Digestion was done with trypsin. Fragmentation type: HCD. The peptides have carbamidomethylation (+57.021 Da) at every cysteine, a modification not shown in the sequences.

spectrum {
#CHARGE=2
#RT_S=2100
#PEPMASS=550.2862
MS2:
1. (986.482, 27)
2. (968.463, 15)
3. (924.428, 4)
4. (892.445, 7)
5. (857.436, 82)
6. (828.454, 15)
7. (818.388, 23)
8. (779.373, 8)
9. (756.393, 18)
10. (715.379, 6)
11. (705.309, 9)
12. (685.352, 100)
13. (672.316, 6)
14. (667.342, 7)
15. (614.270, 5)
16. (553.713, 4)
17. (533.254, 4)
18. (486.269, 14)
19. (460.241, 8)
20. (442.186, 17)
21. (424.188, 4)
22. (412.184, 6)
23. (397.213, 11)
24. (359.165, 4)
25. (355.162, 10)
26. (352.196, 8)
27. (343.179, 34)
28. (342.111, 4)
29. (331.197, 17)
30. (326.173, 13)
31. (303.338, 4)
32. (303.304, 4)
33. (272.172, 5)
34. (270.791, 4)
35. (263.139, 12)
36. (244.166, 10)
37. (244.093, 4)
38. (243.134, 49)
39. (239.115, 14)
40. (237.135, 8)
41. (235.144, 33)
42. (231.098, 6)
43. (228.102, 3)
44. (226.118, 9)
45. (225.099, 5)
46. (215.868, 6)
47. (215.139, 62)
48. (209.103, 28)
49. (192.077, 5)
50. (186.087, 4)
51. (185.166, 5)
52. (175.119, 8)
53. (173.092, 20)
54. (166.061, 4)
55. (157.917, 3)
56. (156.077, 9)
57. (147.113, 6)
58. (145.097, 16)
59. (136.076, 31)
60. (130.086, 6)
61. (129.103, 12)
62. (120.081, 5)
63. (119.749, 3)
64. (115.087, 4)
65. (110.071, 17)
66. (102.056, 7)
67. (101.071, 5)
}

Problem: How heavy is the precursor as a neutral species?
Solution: The value is 1098.558 Da, the product of (m/z − 1.00728) and 2.

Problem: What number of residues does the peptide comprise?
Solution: Number of residues: 10.

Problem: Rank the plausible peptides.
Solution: IETAPQESPK
Posterior probability: 99%
Other candidates: nothing close

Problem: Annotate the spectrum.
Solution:
immonium Q 101.071
immonium E 102.056
y1-H2O 129.103
y1-NH3 130.086
int TA-CO 145.097
y1 147.113
int TA 173.092
a2 215.139
int PQ 226.118
int ET 231.098
b2 243.134
y2 244.166
b3-H2O 326.173
y3 331.197
y6++ 343.179
int PQE 355.162
b4-H2O 397.213
y4 460.241
y6-H2O 667.342
y6 685.352
y7 756.393
y8 857.436
y9-H2O 968.463
y9 986.482

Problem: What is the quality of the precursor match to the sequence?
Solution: The mass error is +1.9 ppm, as the calculated m/z is 550.2851.

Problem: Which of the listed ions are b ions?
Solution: b2.

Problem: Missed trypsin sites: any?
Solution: No.

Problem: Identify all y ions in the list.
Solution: y1, y2, y3, y4, y6, y7, y8 and y9.